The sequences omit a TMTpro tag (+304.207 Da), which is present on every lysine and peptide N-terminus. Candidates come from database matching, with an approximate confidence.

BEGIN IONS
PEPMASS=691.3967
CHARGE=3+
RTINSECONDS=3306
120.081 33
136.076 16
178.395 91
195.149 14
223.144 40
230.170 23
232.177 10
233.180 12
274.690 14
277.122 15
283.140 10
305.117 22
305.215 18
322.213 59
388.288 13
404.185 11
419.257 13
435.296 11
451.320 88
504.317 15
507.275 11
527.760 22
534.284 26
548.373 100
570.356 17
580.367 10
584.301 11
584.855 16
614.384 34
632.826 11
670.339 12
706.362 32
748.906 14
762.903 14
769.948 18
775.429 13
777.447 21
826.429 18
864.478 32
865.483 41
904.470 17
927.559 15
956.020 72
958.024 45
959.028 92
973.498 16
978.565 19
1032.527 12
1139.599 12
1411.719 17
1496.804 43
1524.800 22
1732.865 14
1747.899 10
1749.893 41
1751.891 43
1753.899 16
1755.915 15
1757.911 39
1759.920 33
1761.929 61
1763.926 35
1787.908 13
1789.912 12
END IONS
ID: not identified

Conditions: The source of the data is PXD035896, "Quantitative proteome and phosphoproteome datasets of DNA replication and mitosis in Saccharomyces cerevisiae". Sample origin: Saccharomyces cerevisiae. Recorded for this sample: strain: W303; material: cells; genotype: wild type; medium: YEPD (yeast extract, peptone, glucose); method: TMT isobaric labelling. Enzymatic digestion was performed using trypsin. Fragmentation by HCD.